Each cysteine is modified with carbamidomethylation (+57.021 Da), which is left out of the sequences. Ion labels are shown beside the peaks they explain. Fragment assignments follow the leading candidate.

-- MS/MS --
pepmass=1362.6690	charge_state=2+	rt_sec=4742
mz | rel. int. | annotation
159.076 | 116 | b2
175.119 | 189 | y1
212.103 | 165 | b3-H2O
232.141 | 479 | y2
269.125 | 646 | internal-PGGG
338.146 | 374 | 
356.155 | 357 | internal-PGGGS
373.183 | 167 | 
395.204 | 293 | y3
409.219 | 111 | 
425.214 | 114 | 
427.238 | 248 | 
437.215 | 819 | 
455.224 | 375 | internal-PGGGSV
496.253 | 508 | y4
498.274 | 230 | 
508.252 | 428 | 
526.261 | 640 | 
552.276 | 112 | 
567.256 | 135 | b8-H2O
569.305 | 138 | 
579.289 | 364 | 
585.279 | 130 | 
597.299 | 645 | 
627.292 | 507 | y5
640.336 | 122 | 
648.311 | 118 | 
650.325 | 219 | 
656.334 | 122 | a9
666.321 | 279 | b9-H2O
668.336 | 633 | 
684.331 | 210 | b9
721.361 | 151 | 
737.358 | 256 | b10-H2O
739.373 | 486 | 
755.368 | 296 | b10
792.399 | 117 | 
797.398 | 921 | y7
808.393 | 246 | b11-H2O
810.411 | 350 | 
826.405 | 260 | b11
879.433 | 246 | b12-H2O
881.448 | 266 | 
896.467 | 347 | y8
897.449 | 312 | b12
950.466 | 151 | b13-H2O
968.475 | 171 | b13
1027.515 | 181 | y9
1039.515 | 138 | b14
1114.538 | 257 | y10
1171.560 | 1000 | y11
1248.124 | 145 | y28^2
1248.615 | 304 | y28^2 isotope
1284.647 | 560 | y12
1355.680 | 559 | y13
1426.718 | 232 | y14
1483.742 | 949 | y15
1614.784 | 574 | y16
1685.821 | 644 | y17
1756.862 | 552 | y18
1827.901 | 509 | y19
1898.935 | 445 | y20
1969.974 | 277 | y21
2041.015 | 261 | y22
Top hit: SAAPGGGSVAAAAAAMGAALGSMVGLMTYGR, 99%
Precursor mass error: +1.5 ppm; Bond coverage: 23 of 30; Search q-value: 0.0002; Taxon: Homo sapiens

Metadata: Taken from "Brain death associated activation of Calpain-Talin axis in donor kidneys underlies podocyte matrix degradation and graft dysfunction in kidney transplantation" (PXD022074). Material from Homo sapiens was analysed. Protease used: trypsin. Analysis was carried out on Q Exactive HF.